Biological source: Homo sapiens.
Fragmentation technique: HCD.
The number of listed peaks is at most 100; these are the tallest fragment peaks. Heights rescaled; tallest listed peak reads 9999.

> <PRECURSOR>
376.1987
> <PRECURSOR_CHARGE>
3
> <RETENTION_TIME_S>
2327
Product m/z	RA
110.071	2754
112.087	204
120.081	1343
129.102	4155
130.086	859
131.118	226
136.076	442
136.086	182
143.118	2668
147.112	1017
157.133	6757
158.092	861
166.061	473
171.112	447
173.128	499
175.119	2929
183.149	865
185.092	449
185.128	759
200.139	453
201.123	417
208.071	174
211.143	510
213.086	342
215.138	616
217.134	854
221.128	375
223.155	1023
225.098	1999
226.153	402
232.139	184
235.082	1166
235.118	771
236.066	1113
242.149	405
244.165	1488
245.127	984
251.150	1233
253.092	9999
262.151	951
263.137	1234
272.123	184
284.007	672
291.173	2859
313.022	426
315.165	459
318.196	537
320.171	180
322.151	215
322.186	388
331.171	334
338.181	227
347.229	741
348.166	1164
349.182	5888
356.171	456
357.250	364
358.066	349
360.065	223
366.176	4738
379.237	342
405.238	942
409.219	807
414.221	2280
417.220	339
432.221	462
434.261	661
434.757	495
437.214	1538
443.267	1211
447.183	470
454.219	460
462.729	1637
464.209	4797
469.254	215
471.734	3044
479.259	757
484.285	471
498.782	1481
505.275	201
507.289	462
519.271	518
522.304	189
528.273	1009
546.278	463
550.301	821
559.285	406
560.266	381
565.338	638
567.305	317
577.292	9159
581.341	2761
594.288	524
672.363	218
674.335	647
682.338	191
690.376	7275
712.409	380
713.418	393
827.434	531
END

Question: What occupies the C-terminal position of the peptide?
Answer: Arginine (R).

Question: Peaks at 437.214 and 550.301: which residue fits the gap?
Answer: The separation is 113.087, consistent with leucine or isoleucine (L/I) at residue mass 113.084.

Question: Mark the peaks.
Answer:
- y1, 175.12
- y2, 262.15
- y3, 349.18
- y4, 464.21
- y5, 577.29
- y6, 690.38
- y7, 827.43
- y7(2+), 414.22
- y8(2+), 471.73
- y9(2+), 528.27
- b2, 185.13
- b4, 437.21
- b5, 550.30
- y1-NH3, 158.09
- y2-NH3, 245.13
- y3-H2O, 331.17
- y4-NH3, 447.18
- y5-H2O, 559.29
- y5-NH3, 560.27
- y6-H2O, 672.36
- y8-H2O(2+), 462.73
- y9-H2O(2+), 519.27
- a2, 157.13
- a4, 409.22
- a5, 522.30
- int HI-CO, 223.16
- int DH-CO, 225.10
- int HI, 251.15
- int DH, 253.09
- int IDH, 366.18
- int IDHI, 479.26
- imm H, 110.07
- imm R-NH3, 112.09

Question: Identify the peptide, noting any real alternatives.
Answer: AIDHILDSSR [99%]

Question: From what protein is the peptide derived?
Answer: E3 ubiquitin-protein ligase MGRN1 (MGRN1, O60291), residues 432 to 441.